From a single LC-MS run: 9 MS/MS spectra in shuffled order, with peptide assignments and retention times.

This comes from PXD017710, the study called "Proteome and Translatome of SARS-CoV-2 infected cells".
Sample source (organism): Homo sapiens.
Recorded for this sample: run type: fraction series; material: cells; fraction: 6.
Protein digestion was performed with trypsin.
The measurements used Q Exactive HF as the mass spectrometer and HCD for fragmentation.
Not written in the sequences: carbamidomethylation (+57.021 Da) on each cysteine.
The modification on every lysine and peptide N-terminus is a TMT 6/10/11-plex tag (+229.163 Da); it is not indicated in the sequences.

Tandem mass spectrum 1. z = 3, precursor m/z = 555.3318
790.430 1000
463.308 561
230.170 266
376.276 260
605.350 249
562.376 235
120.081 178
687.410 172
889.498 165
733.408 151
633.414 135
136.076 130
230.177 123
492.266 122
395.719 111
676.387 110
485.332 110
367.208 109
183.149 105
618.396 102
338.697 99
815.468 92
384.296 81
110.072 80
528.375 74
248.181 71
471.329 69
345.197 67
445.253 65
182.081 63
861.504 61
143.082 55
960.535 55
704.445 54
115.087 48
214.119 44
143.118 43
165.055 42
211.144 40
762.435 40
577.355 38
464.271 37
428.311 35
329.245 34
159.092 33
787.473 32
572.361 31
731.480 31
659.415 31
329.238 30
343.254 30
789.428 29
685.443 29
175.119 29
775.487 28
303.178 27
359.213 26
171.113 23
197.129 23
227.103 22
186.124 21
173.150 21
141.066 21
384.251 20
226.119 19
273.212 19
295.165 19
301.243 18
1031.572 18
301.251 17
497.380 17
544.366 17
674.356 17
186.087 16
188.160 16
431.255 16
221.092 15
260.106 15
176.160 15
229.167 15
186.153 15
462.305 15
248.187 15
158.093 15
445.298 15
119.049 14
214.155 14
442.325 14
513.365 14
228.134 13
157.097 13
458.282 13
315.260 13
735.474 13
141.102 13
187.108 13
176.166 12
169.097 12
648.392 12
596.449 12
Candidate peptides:
#1 DFLAGGVAAAVSK [99%]
Peak labels: 115.087 [internal-AA-28], 120.081 [imm F], 143.082 [internal-AA], 143.118 [internal-VA-28], 157.097 [internal-GV], 169.097 [internal-VS-18], 171.113 [internal-VA], 186.087 [internal-AGG], 187.108 [internal-VS], 214.119 [internal-GGV], 228.134 [internal-GVA], 230.170 [intact tag], 345.197 [b1], 376.276 [y1], 445.298 [y2-18], 463.308 [y2], 464.271 [a2], 492.266 [b2], 544.366 [y3-18], 562.376 [y3], 577.355 [a3], 605.350 [b3], 633.414 [y4], 648.392 [a4], 676.387 [b4], 704.445 [y5], 733.408 [b5], 762.435 [a6], 775.487 [y6], 790.430 [b6], 861.504 [a7], 889.498 [b7], 960.535 [b8], 1031.572 [b9]
Retention time: 98.2 min

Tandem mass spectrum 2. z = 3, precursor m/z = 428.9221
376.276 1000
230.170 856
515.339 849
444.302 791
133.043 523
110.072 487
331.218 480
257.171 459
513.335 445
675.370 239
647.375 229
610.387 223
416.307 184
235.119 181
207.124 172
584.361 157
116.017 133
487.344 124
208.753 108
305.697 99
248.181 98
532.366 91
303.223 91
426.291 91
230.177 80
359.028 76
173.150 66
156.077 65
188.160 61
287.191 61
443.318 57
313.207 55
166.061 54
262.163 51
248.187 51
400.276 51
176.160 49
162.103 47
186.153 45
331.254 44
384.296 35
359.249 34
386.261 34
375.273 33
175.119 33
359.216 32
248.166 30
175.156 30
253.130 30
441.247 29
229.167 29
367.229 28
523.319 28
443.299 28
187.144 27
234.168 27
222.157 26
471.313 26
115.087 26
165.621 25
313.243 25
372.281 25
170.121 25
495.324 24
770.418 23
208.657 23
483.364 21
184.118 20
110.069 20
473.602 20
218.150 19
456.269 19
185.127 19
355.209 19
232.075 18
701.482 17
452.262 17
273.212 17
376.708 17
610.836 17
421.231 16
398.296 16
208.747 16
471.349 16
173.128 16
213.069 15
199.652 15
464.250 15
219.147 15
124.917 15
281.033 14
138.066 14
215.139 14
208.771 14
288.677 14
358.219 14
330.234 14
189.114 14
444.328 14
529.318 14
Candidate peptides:
#1 TIACPHK [99%]
Peak labels: 110.072 [imm H], 133.043 [imm C(cam)], 185.127 [internal-IA], 207.124 [internal-PH-28], 230.170 [intact tag], 232.075 [internal-AC], 235.119 [internal-PH], 257.171 [y2^2+], 303.223 [a1], 305.697 [y3^2+], 331.218 [b1], 359.249 [y1-17], 376.276 [y1], 416.307 [a2], 421.231 [y5^2+], 426.291 [b2-18], 444.302 [b2], 487.344 [a3], 495.324 [y2-18], 513.335 [y2], 515.339 [b3], 610.387 [y3], 647.375 [a4], 675.370 [b4], 770.418 [y4]
Retention time: 22.0 min

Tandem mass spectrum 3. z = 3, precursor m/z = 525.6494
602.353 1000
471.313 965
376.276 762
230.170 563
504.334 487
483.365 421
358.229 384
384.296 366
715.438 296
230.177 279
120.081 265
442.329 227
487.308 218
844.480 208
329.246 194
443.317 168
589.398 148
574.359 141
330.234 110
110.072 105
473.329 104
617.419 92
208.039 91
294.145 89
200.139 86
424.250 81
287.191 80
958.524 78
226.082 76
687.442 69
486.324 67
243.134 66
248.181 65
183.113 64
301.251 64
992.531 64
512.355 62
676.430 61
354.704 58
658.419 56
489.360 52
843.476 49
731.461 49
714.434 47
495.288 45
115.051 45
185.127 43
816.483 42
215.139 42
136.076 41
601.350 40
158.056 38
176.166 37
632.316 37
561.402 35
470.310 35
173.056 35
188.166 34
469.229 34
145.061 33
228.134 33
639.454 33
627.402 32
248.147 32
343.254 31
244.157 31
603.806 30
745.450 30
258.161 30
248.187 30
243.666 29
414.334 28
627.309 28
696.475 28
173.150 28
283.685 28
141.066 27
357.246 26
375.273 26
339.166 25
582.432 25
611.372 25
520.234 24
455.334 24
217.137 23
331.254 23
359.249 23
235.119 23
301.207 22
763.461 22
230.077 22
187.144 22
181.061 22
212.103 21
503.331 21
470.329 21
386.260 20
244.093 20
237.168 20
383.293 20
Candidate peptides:
#1 GALMLENLQK [99%]
Peak labels: 185.127 [internal-AL], 200.139 [internal-NL-28], 215.139 [internal-LE-28], 226.082 [internal-EN-18], 228.134 [internal-NL], 230.170 [intact tag], 243.134 [internal-LE], 244.093 [internal-EN], 244.157 [y2-17^2+], 287.191 [b1], 330.234 [a2], 358.229 [b2], 359.249 [y1-17], 376.276 [y1], 443.317 [a3], 471.313 [b3], 486.324 [y2-18], 487.308 [y2-17], 504.334 [y2], 574.359 [a4], 602.353 [b4], 617.419 [y3], 687.442 [a5], 714.434 [y4-17], 715.438 [b5], 731.461 [y4], 816.483 [a6], 843.476 [y5-17], 844.480 [b6], 958.524 [b7]
Retention time: 87.7 min

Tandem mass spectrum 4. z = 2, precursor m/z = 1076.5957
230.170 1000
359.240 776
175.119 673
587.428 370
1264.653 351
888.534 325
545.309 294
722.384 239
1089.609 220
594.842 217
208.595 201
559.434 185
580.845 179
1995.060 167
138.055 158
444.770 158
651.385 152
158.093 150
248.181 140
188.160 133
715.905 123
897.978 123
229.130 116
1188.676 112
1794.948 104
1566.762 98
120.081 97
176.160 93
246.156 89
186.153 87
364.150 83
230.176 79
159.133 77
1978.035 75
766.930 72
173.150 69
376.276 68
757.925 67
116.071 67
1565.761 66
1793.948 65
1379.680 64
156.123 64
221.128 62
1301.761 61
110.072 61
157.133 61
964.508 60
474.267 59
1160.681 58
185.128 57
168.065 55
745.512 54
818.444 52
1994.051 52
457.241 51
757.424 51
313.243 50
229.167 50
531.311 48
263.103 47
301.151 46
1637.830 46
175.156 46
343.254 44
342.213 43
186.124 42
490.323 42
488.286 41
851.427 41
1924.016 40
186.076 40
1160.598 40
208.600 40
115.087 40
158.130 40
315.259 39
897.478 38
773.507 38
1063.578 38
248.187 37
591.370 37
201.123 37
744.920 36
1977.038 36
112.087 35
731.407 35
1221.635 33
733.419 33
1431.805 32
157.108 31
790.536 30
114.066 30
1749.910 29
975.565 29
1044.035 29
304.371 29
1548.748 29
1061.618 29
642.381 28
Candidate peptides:
#1 KWDSNVIETFDIAR [99%]
Peak labels: 112.087 [imm R-17], 120.081 [imm F], 157.108 [y1-18], 157.133 [internal-IA-28], 158.093 [y1-17], 175.119 [y1], 185.128 [internal-IA], 229.130 [y2-17], 230.170 [intact tag], 246.156 [y2], 263.103 [internal-FD], 301.151 [internal-SNV], 342.213 [y3-17], 359.240 [y3], 364.150 [internal-TFD], 457.241 [y4-17], 474.267 [y4], 559.434 [a1], 587.428 [b1], 642.381 [b7-18^2+], 651.385 [b7^2+], 715.905 [b8^2+], 722.384 [y6], 745.512 [a2], 757.424 [b9-18^2+], 757.925 [b9-18^2+ M+1], 773.507 [b2], 851.427 [y7], 888.534 [b3], 897.478 [b11^2+], 964.508 [y8], 975.565 [b4], 1061.618 [a5], 1063.578 [y9], 1089.609 [b5], 1160.598 [y10-17], 1160.681 [a6], 1188.676 [b6], 1264.653 [y11], 1301.761 [b7], 1379.680 [y12], 1565.761 [y13], 1566.762 [y13 M+1], 1793.948 [b11], 1794.948 [b11 M+1]
Retention time: 102.7 min

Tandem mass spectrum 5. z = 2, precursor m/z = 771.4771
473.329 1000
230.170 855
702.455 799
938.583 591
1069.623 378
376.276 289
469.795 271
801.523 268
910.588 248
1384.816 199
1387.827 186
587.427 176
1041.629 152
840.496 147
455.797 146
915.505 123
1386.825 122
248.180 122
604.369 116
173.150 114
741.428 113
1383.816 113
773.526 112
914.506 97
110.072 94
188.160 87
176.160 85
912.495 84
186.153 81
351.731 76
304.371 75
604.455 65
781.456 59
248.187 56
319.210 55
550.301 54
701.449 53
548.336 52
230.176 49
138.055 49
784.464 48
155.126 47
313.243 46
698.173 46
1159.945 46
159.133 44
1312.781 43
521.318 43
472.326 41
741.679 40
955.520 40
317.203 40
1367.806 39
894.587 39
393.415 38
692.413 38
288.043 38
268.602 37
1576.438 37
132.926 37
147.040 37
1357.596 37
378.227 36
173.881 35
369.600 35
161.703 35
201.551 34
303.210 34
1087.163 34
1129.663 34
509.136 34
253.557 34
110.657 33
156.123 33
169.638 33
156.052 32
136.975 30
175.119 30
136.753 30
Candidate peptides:
#1 KDVHMPK [99%]
Peak labels: 110.072 [imm H], 230.170 [intact tag], 376.276 [y1], 469.795 [b4^2+], 473.329 [y2], 587.427 [b1], 604.369 [y3], 702.455 [b2], 741.428 [y4], 773.526 [a3], 801.523 [b3], 840.496 [y5], 910.588 [a4], 938.583 [b4], 955.520 [y6], 1041.629 [a5], 1069.623 [b5]
Retention time: 29.4 min

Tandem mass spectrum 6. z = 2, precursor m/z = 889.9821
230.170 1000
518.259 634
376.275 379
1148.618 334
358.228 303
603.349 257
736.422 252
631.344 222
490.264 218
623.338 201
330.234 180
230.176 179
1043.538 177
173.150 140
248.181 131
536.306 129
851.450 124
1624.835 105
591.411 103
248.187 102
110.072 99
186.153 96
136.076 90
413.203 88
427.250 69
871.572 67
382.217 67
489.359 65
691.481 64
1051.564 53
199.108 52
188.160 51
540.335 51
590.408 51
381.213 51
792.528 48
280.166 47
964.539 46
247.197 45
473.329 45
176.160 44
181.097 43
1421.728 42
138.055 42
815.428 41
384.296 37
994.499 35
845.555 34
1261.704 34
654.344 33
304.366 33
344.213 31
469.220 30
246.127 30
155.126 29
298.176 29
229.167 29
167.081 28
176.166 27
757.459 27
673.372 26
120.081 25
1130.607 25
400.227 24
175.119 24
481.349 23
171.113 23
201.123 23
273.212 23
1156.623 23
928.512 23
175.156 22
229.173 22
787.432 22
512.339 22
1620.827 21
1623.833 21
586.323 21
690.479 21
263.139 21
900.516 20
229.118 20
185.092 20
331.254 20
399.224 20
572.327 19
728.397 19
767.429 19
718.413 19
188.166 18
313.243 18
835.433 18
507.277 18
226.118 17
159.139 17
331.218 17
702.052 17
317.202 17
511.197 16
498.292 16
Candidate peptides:
#1 QCLPSLDLSCK [99%]
Peak labels: 167.081 [internal-PS-18], 185.092 [internal-PS], 201.123 [internal-SL], 229.118 [internal-LD], 230.170 [intact tag], 280.166 [internal-LPS-18], 298.176 [internal-LPS], 330.234 [a1], 358.228 [b1], 376.275 [y1], 413.203 [internal-PSLD], 490.264 [a2], 518.259 [b2], 536.306 [y2], 603.349 [a3], 623.338 [y3], 631.344 [b3], 718.413 [y4-18], 728.397 [b4], 736.422 [y4], 787.432 [a5], 815.428 [b5], 851.450 [y5], 900.516 [a6], 928.512 [b6], 964.539 [y6], 1043.538 [b7], 1051.564 [y7], 1130.607 [y8-18], 1148.618 [y8], 1156.623 [b8], 1261.704 [y9], 1421.728 [y10]
Retention time: 84.1 min

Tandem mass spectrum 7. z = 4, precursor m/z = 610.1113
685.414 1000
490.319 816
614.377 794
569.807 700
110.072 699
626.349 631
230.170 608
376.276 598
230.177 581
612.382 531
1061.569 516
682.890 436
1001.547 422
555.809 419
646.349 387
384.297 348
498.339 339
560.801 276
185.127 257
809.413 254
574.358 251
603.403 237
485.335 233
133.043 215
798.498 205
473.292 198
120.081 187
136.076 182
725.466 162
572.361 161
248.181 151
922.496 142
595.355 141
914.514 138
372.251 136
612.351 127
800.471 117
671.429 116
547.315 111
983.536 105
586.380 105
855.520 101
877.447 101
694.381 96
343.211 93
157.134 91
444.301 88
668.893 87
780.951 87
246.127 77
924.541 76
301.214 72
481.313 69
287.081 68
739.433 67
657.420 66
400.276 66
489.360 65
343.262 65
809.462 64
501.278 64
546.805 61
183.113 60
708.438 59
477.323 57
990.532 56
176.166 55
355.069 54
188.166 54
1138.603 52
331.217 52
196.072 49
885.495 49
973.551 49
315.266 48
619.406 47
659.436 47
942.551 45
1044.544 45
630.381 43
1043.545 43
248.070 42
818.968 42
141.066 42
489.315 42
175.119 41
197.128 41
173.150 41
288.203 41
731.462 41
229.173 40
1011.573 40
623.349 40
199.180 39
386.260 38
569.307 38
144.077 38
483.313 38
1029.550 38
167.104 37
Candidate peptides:
#1 TIQVENSHLILTGAGALNK [99%]
Peak labels: 110.072 [imm H], 230.170 [intact tag], 331.217 [b1], 376.276 [y1], 444.301 [b2], 473.292 [y2-17], 490.319 [y2], 560.801 [b8-18^2+], 569.807 [b8^2+], 572.361 [b3], 586.380 [y3-17], 603.403 [y3], 626.349 [b9^2+], 657.420 [y4-17], 671.429 [b4], 682.890 [b10^2+], 731.462 [y5], 739.433 [b11^2+], 780.951 [b12-18^2+], 800.471 [b5], 809.462 [b13-18^2+], 914.514 [b6], 942.551 [y8-18], 973.551 [a7], 983.536 [b7-18], 1001.547 [b7], 1138.603 [b8]
Retention time: 90.6 min

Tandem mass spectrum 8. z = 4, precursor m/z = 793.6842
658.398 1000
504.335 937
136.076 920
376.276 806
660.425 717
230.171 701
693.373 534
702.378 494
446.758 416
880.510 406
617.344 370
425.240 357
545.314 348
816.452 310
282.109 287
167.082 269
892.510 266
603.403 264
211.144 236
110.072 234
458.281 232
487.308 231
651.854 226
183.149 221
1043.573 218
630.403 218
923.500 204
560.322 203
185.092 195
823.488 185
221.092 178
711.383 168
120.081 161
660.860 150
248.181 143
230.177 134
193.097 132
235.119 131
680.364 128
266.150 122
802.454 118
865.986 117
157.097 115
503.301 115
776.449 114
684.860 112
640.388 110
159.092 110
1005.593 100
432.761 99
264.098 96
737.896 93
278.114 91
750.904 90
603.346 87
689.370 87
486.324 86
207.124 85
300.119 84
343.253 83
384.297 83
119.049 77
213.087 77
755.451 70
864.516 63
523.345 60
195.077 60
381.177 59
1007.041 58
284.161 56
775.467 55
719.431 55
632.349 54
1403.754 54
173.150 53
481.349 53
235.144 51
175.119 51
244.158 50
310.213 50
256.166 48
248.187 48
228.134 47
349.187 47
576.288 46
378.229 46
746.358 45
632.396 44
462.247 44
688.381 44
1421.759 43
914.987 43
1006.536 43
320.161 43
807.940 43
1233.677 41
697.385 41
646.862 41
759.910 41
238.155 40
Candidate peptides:
#1 IDSIPHLNNSTPLVDPSVYGYGVQK [99%]
Peak labels: 110.072 [imm H], 136.076 [imm Y], 157.097 [internal-GV], 167.082 [internal-PS-18], 183.149 [internal-IP-28], 185.092 [internal-PS], 193.097 [internal-YG-28], 207.124 [internal-PH-28], 211.144 [internal-IP], 213.087 [internal-DP], 221.092 [internal-YG], 228.134 [internal-LN], 230.171 [intact tag], 235.119 [internal-PH], 244.158 [y2-17^2+], 266.150 [internal-PSV-18], 278.114 [internal-GYG], 282.109 [internal-DPS-18], 284.161 [internal-PSV], 300.119 [internal-DPS], 310.213 [internal-PLV], 320.161 [internal-VYG], 343.253 [b1], 376.276 [y1], 425.240 [internal-PLVD], 446.758 [b6^2+], 458.281 [b2], 462.247 [internal-PHLN], 486.324 [y2-18], 487.308 [y2-17], 503.301 [b7^2+], 504.335 [y2], 545.314 [b3], 560.322 [b8^2+], 576.288 [internal-PHLNN], 603.403 [y3], 617.344 [b9^2+], 630.403 [a4], 640.388 [b4-18], 651.854 [b10-18^2+], 658.398 [b4], 660.425 [y4], 660.860 [b10^2+], 702.378 [b11-18^2+], 711.383 [b11^2+], 750.904 [b12-18^2+], 755.451 [b5], 759.910 [b12^2+], 807.940 [b13-17^2+], 816.452 [b13^2+], 823.488 [y5], 864.516 [a6], 865.986 [b14^2+], 880.510 [y6], 892.510 [b6], 914.987 [b15-17^2+], 923.500 [b15^2+], 1005.593 [b7], 1006.536 [b17-18^2+], 1007.041 [b17-18^2+ M+1], 1043.573 [y7], 1233.677 [b9], 1403.754 [b11-18], 1421.759 [b11]
Retention time: 116.3 min

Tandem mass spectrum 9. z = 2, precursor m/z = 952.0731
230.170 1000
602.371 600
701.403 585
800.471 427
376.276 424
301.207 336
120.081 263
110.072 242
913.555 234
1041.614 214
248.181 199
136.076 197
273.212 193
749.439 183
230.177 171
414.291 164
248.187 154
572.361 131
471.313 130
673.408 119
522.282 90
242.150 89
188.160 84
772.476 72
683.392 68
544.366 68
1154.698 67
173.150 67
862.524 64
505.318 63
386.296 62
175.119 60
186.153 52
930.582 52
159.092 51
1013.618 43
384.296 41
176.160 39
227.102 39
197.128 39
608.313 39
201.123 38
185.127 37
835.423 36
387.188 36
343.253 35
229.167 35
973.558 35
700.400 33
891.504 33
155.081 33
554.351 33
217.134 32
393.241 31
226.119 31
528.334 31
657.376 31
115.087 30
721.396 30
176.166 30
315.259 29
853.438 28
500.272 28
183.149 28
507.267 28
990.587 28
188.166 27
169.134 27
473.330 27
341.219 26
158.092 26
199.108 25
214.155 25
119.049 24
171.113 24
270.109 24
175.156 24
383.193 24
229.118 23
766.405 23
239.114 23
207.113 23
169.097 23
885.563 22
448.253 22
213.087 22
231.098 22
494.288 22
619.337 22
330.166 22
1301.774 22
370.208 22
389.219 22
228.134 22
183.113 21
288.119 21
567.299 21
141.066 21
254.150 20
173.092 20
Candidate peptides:
#1 ALGTEVIQLFPEK [99%]
Peak labels: 120.081 [imm F], 171.113 [internal-LG], 199.108 [internal-PE-28], 201.123 [internal-EV-28], 213.087 [internal-TE-18], 214.155 [internal-IQ-28], 227.102 [internal-PE], 229.118 [internal-EV], 230.170 [intact tag], 231.098 [internal-TE], 242.150 [internal-IQ], 270.109 [internal-GTE-18], 273.212 [a1], 288.119 [internal-GTE], 301.207 [b1], 330.166 [internal-TEV], 341.219 [internal-VIQ], 376.276 [y1], 386.296 [a2], 387.188 [internal-GTEV], 389.219 [internal-QLF], 414.291 [b2], 471.313 [b3], 505.318 [y2], 544.366 [a4], 554.351 [b4-18], 572.361 [b4], 602.371 [y3], 673.408 [a5], 683.392 [b5-18], 701.403 [b5], 749.439 [y4], 772.476 [a6], 800.471 [b6], 862.524 [y5], 885.563 [a7], 913.555 [b7], 973.558 [y6-17], 990.587 [y6], 1013.618 [a8], 1041.614 [b8], 1154.698 [b9], 1301.774 [b10]
Retention time: 125.7 min